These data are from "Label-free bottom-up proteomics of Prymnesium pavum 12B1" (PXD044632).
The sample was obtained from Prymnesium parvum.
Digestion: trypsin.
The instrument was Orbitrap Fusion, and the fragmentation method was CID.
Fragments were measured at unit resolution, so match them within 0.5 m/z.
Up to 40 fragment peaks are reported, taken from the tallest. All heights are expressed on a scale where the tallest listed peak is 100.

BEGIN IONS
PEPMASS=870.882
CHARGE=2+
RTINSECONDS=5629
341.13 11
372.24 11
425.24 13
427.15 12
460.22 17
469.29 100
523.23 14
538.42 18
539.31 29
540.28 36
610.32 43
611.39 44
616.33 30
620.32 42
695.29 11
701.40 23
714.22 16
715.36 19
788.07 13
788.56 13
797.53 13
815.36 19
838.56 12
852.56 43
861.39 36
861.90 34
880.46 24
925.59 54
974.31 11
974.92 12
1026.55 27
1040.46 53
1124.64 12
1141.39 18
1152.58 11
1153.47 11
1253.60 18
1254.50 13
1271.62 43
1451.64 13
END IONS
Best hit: DQTENLC(+57.02)FIC(+57.02)GIDR, 0.90
Mods: carbamidomethylation on C7 and carbamidomethylation on C10; Chemical formula: C71H113N21O26S2; Bonds covered: 5 of 13; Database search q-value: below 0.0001; Organism: Prymnesium parvum
Marked peaks:
  460.22 y4
  620.32 y5
  880.46 y7
  1040.46 y8
  701.40 b6
  861.39 b7
  1451.64 b12
  715.36 y6-18
  1253.60 a10
  861.90 parent-18^2